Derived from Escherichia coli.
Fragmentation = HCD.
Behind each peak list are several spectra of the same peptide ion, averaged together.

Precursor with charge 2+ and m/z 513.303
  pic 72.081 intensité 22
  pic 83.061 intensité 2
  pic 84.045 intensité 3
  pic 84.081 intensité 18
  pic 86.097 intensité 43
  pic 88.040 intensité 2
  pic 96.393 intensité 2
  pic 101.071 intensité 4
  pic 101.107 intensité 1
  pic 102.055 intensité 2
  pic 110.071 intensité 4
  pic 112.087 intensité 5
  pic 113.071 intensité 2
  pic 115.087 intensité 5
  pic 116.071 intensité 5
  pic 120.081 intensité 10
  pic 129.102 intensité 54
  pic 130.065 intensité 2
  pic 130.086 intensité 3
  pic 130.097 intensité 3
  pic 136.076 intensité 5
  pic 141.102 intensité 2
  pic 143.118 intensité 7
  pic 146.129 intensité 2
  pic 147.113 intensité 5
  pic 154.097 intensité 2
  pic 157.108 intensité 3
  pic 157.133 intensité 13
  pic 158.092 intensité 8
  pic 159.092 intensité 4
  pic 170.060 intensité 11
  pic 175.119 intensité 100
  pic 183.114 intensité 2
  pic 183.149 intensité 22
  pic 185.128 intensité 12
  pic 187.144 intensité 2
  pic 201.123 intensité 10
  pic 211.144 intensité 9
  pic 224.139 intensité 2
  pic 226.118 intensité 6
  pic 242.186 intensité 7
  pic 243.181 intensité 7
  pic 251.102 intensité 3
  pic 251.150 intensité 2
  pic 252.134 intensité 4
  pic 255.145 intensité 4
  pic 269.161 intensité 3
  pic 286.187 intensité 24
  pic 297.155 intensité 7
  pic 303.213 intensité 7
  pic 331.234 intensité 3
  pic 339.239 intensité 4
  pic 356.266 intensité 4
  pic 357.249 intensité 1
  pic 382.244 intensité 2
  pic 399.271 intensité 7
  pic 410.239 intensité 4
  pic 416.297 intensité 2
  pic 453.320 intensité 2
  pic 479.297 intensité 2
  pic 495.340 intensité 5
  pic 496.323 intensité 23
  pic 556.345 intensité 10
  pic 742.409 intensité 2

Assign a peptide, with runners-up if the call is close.
LAVADPQALK [0.99]

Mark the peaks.
- 147.113: y1
- 331.234: y3
- 556.345: y5
- 742.409: y7
- 185.128: b2
- 129.102: y1-18
- 130.086: y1-17
- 242.186: y2-18
- 157.133: a2
- 297.155: internal PQA
- 410.239: internal PQAL
- 72.081: imm(V)
- 84.045: imm(Q-17)
- 84.081: imm(K-17)
- 86.097: imm(L/I)
- 88.040: imm(D)
- 101.071: imm(Q)
- 101.107: imm(K)

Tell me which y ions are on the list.
y1, y3, y5 and y7.

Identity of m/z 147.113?
Peak at m/z 147.113, assigned y1: the last residue (K), charge 1+.

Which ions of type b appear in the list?
b2.